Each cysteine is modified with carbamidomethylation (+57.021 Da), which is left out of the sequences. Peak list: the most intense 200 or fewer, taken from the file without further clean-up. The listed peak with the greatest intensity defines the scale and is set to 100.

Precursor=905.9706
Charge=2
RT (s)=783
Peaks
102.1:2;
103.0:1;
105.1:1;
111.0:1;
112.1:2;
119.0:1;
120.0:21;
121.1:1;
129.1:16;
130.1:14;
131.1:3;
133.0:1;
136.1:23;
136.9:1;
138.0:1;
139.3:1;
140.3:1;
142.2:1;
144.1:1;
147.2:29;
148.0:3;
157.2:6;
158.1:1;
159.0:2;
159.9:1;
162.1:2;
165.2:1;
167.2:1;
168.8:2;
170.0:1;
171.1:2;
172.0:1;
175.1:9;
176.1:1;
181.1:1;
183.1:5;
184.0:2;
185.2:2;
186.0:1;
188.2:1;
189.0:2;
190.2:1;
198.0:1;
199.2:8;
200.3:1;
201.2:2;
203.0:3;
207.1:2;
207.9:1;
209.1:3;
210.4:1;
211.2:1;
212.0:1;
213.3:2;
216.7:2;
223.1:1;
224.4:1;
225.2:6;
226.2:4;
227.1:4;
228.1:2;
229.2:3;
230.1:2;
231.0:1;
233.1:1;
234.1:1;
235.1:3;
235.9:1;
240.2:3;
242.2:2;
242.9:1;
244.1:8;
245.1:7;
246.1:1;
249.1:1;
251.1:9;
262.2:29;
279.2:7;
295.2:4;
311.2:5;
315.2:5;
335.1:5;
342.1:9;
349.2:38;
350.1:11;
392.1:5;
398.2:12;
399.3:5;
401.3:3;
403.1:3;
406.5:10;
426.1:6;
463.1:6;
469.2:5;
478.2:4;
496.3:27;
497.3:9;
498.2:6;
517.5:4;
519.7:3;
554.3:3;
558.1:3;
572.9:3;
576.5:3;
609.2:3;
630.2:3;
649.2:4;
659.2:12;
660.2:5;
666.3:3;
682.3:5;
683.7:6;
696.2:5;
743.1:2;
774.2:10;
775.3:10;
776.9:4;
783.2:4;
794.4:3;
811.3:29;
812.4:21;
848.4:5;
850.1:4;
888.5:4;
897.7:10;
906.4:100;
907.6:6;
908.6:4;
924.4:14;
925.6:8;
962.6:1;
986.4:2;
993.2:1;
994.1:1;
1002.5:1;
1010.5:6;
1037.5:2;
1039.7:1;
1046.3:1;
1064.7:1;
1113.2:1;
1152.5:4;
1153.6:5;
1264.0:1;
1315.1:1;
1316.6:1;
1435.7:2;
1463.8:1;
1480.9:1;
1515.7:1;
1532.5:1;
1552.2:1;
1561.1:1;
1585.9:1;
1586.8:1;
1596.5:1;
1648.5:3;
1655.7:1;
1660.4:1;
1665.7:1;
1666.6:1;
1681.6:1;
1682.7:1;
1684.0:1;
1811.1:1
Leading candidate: RLQVGQELIDYFSDK - high, 99%
Elemental formula: C81H127N21O26 | Monoisotopic mass: 1809.9261 Da | Precursor error: +0.3 ppm | Share of listed intensity explained: 40% | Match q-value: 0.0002 | Observed mass: 1809.927 Da
Annotation:
120.0 → imm(F)
129.1 → a1
136.1 → imm(Y)
147.2 → y1
242.2 → a2
244.1 → y2-H2O
262.2 → y2
349.2 → y3
350.1 → y3+i
398.2 → b3
469.2 → a4
478.2 → y4-H2O
496.3 → y4
554.3 → b5
659.2 → y5
660.2 → y5+i
682.3 → b6
774.2 → y6
794.4 → b7-NH3
811.3 → b7
897.7 → p-NH3^2
924.4 → b8
925.6 → b8+i
1037.5 → b9
1152.5 → b10

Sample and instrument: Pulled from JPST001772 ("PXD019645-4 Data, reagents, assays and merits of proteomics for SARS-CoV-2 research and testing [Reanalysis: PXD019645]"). Proteolysis was carried out with trypsin. Spectrometer: Orbitrap Fusion Lumos. MS2 resolution: low (0.5 m/z tolerance).